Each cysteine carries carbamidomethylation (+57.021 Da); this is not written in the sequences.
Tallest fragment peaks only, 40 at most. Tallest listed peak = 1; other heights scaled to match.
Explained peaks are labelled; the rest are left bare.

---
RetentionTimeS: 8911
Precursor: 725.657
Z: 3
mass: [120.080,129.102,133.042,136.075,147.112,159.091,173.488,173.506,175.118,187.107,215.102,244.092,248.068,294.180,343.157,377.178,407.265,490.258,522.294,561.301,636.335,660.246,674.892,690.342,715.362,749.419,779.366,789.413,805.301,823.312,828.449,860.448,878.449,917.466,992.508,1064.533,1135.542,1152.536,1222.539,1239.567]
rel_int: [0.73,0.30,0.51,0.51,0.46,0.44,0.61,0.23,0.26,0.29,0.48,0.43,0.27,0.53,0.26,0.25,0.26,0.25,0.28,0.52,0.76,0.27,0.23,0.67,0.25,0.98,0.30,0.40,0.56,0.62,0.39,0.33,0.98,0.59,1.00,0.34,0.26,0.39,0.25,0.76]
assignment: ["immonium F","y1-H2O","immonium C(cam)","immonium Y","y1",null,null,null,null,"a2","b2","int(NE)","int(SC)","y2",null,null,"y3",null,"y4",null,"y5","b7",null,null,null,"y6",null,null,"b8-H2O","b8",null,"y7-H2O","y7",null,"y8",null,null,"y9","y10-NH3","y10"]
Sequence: VDTDGN(+0.98)GYISCNELNDLFK
Confidence: probable, 90%
Elemental formula: C92H139N23O36S
Matched intensity: 66%
Cleavages seen: 13 of 18
Organism: Mus musculus
Neutral mass: 2173.949 Da

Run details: Source species: Mus musculus. Digestion enzyme: trypsin. Setup: Orbitrap Fusion Lumos, HCD.